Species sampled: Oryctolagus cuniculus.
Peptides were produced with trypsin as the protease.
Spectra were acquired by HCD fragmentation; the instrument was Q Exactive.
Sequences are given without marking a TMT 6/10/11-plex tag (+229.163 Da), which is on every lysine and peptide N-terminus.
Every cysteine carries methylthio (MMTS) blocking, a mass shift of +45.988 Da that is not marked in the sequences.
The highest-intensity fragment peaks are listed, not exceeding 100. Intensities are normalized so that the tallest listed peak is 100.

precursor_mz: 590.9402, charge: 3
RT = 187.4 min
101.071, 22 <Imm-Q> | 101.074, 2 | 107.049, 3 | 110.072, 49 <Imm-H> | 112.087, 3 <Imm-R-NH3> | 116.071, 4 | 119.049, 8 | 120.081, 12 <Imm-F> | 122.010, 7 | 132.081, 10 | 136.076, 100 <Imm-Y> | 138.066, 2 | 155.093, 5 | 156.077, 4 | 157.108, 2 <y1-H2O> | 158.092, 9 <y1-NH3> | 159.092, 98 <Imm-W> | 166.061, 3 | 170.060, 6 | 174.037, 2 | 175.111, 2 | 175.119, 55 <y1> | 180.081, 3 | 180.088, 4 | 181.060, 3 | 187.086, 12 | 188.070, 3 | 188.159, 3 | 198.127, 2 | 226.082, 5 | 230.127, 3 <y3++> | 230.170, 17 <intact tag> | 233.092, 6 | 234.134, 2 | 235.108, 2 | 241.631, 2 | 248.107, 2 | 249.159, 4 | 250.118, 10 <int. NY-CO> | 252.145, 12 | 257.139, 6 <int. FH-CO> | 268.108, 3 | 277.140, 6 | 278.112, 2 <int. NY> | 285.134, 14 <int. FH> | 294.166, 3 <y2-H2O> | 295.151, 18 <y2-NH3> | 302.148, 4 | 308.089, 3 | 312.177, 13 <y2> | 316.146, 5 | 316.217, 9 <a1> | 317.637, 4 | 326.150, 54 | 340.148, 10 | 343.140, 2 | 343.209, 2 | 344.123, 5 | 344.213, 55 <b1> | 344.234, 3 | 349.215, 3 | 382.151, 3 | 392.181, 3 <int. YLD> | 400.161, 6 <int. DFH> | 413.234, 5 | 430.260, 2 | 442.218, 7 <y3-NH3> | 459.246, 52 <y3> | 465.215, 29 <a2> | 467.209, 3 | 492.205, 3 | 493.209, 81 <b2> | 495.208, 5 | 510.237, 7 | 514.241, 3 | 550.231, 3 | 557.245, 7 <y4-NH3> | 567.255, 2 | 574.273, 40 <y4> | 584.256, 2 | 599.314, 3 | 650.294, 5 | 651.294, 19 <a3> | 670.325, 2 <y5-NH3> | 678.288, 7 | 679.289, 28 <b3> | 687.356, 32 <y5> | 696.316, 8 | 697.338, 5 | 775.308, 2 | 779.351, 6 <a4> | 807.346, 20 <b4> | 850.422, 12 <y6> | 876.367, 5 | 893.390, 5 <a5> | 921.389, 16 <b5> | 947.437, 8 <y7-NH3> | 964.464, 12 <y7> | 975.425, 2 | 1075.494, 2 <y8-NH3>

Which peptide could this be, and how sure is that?
NCWQNYLDFHR
Probability: 99%
Alternatives: nothing close

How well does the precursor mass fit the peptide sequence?
Since the calculated m/z is 590.9396, the error works out to +1.0 ppm.

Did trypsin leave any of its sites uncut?
No missed sites.

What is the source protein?
Cytochrome c oxidase subunit 6B1 (UPK1A, A0A5F9D5E2), residues 29 to 39.

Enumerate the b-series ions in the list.
b1, b2, b3, b4 and b5.